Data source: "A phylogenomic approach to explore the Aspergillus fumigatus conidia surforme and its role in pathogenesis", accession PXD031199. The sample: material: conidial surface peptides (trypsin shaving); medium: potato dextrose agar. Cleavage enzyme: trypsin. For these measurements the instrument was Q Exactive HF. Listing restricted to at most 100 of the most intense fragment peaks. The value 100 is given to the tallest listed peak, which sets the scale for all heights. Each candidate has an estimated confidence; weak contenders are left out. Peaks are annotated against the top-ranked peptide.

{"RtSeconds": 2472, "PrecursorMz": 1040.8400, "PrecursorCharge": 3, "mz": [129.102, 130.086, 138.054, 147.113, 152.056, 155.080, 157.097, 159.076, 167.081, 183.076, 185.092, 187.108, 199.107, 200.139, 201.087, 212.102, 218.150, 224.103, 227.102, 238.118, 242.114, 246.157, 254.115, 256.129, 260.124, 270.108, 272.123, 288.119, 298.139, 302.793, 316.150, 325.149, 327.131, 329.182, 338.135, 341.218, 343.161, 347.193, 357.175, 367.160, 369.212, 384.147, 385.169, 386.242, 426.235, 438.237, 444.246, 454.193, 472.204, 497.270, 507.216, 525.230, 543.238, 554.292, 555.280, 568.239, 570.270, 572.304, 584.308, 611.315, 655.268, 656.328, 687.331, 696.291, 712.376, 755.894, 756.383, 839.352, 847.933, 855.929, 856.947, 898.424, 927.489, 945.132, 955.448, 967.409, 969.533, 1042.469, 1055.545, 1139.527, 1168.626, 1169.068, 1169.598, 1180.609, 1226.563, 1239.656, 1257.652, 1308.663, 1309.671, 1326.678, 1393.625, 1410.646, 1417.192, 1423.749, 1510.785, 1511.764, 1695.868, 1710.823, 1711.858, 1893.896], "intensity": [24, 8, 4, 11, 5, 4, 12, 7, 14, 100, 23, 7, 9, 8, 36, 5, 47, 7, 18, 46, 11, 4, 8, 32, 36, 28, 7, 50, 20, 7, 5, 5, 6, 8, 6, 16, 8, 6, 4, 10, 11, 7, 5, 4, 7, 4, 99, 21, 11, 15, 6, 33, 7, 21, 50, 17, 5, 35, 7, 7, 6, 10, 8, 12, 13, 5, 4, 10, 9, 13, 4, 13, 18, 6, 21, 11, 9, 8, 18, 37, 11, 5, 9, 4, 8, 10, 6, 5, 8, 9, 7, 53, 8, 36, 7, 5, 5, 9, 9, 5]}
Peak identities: 147.113 (y1), 218.150 (y2), 347.193 (y3), 444.246 (y4), 572.304 (y5), 687.331 (y6), 898.424 (y8), 955.448 (y9), 1139.527 (y11), 570.270 (y11^2), 1226.563 (y12), 1410.646 (y14), 1169.068 (y22^2), 1417.192 (y27^2), 945.132 (y27^3), 201.087 (b2), 288.119 (b3), 385.169 (b4), 472.204 (b5), 543.238 (b6), 656.328 (b7), 855.929 (b16^2), 129.102 (y1-H2O), 130.086 (y1-NH3), 200.139 (y2-H2O), 329.182 (y3-H2O), 426.235 (y4-H2O), 554.292 (y5-H2O), 555.280 (y5-NH3), 1393.625 (y14-NH3), 183.076 (b2-H2O), 270.108 (b3-H2O), 367.160 (b4-H2O), 454.193 (b5-H2O), 525.230 (b6-H2O), 260.124 (a3), 357.175 (a4), 155.080 (int(GP)), 157.097 (int(SP-CO)), 159.076 (int(AS)), 167.081 (int(SP-H2O)), 185.092 (int(SP)), 199.107 (int(PE-CO)), 212.102 (int(PN)), 224.103 (int(PSG-H2O)), 227.102 (int(PE)), 238.118 (int(ASP-H2O)), 242.114 (int(PSG)), 254.115 (int(SPS-H2O)), 256.129 (int(ASP)), 272.123 (int(SPS)), 298.139 (int(PEA)), 327.131 (int(PND)), 343.161 (int(ASPS)), 369.212 (int(PSAL)), 497.270 (int(PSALQ)), 568.239 (int(PSGPND)), 584.308 (int(PSALQS))
Potential peptides:
* [Acetyl]-SASPSALQSTKRPLEDPSSPSGPNDQPEAK - almost certain
Modifications: acetylation on the N-terminus; Chemical formula: C130H210N38O51; Theoretical neutral mass: 3119.5007 Da; Mass error: -0.8 ppm; Matched intensity: 76%; Bonds covered: 18 of 29; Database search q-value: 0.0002; Residues whose order the peaks leave open: S1-A2, S9-D16, P17-S18, P20-S21, P23-N24